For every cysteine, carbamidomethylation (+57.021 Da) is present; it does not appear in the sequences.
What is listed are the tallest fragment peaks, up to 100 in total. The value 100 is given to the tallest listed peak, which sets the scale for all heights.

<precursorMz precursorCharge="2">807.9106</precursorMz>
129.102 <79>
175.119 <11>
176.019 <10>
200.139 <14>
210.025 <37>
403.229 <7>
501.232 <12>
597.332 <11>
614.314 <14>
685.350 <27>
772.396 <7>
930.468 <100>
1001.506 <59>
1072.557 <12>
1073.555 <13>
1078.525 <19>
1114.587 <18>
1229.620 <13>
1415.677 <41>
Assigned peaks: 930.468 y8, 1001.506 y9, 1415.677 y13, 685.350 b7, 1114.587 y10, 614.314 b6, 200.139 b2, 1229.620 y11, 501.232 b5, 175.119 y1, 403.229 y3, 772.396 y14++
Best match: AKGEDIAPLMADVER, 99%
PTMs: none; Chemical formula: C68H115N19O24S; Monoisotopic mass: 1613.8083 Da; Precursor mass error: -1.0 ppm; Matched intensity: 64%; Bond coverage: 8 of 14; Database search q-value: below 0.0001; Source protein: Serine--tRNA ligase (serS, Q88FT2); Residues: 63-77; Stretches of unproven order: G3-E4, P8-D12, V13-E14

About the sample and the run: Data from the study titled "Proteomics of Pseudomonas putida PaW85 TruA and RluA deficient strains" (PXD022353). Source organism: Pseudomonas putida KT2440. Enzyme used for proteolysis: trypsin. The spectra were recorded on LTQ Orbitrap XL.